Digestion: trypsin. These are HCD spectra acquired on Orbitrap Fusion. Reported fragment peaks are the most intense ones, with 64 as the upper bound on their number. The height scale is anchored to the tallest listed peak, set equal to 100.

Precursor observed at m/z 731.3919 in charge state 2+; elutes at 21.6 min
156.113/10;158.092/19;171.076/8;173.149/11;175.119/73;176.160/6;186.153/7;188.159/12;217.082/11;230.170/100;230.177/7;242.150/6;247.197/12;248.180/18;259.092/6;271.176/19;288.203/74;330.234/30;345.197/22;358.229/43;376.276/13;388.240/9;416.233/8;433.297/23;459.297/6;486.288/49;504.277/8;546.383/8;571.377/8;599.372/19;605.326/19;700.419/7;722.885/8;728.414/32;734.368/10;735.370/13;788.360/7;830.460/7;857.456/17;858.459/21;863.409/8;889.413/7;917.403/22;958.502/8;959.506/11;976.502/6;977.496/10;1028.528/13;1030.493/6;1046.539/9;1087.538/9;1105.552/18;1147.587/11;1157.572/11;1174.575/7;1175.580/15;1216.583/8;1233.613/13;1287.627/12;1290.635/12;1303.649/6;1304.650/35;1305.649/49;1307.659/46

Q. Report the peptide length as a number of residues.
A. It has 10 residues.

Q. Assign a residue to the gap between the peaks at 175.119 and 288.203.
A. gap=113.084; residue=leucine or isoleucine (L/I); residue mass=113.084

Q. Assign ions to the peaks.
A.
* 175.12 = y1
* 288.20 = y2
* 504.28 = y4
* 605.33 = y5
* 734.37 = y6
* 863.41 = y7
* 976.50 = y8
* 358.23 = b1
* 486.29 = b2
* 599.37 = b3
* 728.41 = b4
* 857.46 = b5
* 958.50 = b6
* 1174.58 = b8
* 158.09 = y1-NH3
* 271.18 = y2-NH3
* 330.23 = a1
* 571.38 = a3
* 700.42 = a4
* 217.08 = internal SE
* 242.15 = internal QL
* 259.09 = internal EE
* 230.17 = intact tag

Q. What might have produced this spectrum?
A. (+229.16)-QQLEETSEIR 0.99

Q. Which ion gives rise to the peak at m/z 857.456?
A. Ion: b5. m/z: 857.456. Corresponds to the first 5 residues (QQLEE), charge 1+.

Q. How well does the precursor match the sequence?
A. The computed m/z is 731.3910; the error is therefore +1.3 ppm.